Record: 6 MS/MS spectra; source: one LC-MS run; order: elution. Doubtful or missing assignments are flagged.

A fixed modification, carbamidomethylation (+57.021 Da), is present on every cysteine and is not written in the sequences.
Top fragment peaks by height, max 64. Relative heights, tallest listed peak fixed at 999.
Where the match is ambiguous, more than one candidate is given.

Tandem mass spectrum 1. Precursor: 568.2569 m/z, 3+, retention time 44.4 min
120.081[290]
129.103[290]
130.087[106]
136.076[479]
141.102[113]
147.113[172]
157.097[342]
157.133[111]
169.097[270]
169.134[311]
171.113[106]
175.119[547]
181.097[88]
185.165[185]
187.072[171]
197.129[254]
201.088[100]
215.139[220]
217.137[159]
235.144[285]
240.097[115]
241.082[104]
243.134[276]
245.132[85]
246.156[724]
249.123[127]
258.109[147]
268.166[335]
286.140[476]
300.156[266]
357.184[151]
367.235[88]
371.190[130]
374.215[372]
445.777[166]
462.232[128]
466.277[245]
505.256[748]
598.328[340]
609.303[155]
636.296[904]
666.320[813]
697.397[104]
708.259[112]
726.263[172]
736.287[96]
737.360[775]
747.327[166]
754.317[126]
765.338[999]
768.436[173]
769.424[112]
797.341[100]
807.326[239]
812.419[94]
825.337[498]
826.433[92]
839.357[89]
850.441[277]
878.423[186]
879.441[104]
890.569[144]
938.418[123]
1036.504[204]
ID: no confident match
Observed mass: 1701.749 Da

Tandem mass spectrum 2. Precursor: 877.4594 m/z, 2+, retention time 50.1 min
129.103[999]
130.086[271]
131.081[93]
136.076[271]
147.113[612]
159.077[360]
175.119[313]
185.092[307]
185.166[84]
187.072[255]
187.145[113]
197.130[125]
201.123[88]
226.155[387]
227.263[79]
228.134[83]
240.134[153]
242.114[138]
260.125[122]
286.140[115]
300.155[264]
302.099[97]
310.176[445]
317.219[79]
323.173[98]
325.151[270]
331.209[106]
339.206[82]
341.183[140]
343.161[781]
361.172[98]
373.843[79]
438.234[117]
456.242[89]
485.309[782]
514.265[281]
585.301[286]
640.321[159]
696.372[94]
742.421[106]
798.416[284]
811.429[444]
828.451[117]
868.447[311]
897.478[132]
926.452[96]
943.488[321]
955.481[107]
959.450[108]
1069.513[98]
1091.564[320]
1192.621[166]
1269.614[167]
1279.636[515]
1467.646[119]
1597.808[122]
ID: no peptide assigned
Observed mass: 1752.904 Da
A peptide near this m/z would explain some peaks: SATTLSTGHVNVAGFYK, charge 2, m/z 876.95; its peaks: y(1) = 147.113, b(2) = 159.077, b(3) = 260.125, y(2) = 310.176, b(4) = 361.172, y(4) = 514.265, y(5) = 585.301, y(7) = 798.416, y(8) = 897.478, b(10) = 955.481, y(10) = 1091.564, y(12) = 1279.636

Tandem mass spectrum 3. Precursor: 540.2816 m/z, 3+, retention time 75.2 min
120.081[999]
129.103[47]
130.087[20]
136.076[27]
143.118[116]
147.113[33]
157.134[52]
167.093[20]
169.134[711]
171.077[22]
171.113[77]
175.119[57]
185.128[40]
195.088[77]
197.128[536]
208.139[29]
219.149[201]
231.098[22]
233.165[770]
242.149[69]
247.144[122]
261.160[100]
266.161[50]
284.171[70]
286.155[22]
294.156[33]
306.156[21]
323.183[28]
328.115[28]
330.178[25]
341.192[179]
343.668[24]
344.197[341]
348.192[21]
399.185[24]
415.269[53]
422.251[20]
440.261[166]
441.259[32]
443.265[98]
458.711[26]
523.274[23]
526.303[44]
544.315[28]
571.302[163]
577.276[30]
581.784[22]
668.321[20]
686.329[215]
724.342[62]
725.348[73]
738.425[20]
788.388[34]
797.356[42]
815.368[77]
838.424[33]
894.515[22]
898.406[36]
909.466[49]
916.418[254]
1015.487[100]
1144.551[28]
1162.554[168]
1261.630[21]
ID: no peptide assigned
Observed mass: 1617.823 Da

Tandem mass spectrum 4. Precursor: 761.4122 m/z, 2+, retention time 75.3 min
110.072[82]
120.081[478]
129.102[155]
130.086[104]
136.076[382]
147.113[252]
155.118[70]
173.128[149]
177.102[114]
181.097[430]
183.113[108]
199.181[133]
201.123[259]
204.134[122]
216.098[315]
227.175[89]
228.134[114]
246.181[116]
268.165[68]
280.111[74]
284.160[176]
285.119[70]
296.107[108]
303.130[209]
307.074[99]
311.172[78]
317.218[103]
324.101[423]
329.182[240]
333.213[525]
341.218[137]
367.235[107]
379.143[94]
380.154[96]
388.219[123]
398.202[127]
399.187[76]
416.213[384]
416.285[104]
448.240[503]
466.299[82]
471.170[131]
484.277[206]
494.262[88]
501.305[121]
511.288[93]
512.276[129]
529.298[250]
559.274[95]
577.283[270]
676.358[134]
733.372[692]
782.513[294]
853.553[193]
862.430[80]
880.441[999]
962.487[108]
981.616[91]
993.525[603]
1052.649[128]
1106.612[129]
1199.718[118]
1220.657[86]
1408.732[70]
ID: NTSIVCAVTFAPIK with an M+1 precursor, speculative, 20% / IISSQFELGPFQR, speculative, 5% / something else, fair, 75%
Observed mass: 1520.810 Da (M+1 peak)
Annotation under the best match: Imm-F = 120.081, b(4) = 416.213, b(2) = 216.098, y(1) = 147.113, b(3) = 303.130, y(1)-H2O = 129.102, b(4)-H2O = 398.202, a(4) = 388.219, y(1)-NH3 = 130.086, b(4)-NH3 = 399.187, b(3)-H2O = 285.119

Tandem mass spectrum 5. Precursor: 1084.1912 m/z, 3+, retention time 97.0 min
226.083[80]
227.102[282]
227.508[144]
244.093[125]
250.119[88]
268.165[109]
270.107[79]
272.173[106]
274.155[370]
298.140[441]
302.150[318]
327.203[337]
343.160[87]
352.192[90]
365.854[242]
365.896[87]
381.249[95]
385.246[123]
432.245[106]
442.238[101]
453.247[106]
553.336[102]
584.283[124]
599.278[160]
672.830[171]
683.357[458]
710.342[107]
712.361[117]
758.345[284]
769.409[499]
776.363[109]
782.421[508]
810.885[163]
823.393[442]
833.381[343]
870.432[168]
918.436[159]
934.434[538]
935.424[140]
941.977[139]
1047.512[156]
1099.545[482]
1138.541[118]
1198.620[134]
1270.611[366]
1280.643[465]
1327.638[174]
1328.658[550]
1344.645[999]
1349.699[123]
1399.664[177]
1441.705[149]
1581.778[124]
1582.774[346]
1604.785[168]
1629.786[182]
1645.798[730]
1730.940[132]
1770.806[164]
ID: unassigned
Observed mass: 3249.552 Da

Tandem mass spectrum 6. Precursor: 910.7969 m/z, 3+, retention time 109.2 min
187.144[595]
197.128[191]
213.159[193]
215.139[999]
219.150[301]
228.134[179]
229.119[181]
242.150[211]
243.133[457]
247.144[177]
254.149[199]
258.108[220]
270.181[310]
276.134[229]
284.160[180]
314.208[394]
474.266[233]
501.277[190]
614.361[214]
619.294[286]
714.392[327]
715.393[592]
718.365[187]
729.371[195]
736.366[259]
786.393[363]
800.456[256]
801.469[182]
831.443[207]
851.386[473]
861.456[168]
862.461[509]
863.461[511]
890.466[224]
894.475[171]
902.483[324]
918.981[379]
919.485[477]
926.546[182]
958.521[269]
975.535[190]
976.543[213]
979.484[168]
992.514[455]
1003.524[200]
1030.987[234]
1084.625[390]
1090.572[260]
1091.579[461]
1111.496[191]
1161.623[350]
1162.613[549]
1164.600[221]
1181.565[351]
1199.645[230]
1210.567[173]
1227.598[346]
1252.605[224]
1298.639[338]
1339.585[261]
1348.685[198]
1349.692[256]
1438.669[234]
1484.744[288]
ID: unknown
Observed mass: 2729.369 Da
A peptide near this m/z would explain some peaks: VFQEEIFGPVVSVATFKDFDDAIR, charge 3, m/z 910.47; its peaks: b(2) = 247.144, y(4) = 474.266, y(6) = 736.366, y(7) = 851.386, y(8) = 979.484, y(10) = 1227.598, y(11) = 1298.639, y(13) = 1484.744

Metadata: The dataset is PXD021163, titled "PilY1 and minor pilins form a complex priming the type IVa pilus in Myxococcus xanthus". Sample origin: Myxococcus xanthus DK 1622. Sample conditions: strain: DK1622 derivative. Cleaved with trypsin. For these measurements the instrument was Q Exactive.